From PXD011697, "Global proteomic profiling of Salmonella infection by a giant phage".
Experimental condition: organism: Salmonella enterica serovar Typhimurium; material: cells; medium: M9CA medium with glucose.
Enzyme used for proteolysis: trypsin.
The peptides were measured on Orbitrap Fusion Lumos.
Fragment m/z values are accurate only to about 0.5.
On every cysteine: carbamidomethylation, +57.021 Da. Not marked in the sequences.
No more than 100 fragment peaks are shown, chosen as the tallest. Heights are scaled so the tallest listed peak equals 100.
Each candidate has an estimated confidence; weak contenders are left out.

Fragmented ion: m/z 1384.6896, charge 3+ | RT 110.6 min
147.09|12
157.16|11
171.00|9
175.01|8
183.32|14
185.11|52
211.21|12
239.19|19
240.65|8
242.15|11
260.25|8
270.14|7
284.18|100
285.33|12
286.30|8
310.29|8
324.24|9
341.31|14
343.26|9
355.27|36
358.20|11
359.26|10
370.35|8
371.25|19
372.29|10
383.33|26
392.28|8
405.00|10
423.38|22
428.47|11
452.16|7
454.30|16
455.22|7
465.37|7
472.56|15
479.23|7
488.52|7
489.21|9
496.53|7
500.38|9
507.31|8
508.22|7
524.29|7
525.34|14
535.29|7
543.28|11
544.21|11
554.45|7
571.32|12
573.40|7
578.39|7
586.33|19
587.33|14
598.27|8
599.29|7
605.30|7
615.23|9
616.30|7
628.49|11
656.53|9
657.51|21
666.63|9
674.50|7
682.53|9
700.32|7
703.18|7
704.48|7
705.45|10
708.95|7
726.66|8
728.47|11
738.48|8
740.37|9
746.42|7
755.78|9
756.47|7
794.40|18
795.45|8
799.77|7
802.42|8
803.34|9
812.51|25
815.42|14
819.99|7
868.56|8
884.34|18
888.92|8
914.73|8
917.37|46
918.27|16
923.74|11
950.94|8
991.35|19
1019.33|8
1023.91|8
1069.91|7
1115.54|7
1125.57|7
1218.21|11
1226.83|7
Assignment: LAVVSTANQDSPLM(ox)GEAISGASGFPILGLDVW(ox)EHAYYLK
Reliability: 70%
Assignments: 147.09 is y1 | 260.25 is y2 | 423.38 is y3 | 586.33 is y4 | 794.40 is y6 | 1125.57 is y8 | 868.56 is y14 2+ | 917.37 is y15 2+ | 1226.83 is y22 2+ | 185.11 is b2 | 284.18 is b3 | 383.33 is b4 | 571.32 is b6 | 756.47 is b8 | 950.94 is b19 2+ | 242.15 is y2-H2O | 738.48 is b8-H2O | 157.16 is a2 | 355.27 is a4 | 795.45 is y6 isotope